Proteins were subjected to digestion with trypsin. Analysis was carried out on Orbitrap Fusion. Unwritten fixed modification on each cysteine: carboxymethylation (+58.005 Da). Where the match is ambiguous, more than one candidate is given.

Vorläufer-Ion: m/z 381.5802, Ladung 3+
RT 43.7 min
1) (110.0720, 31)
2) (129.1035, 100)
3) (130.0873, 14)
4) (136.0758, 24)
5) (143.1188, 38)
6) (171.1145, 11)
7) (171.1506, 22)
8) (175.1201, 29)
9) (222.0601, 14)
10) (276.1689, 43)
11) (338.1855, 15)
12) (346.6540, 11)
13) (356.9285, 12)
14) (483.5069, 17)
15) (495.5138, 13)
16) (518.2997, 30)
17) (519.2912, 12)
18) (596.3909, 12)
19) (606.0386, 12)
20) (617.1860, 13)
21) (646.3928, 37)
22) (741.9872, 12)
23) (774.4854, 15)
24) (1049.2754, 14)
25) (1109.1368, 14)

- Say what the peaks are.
  175.1201 y1 +R
276.1689 y2 +T
518.2997 y4 +IE
646.3928 y5 +K
774.4854 y6 +K
171.1145 b2 +AV
143.1188 a2

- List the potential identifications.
  AVVVKKIETR
Conf.: high
Could also be: none close

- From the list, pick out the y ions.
  y1, y2, y4, y5 and y6.

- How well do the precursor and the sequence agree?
  Calculation gives m/z 381.5800, hence an error of +0.4 ppm.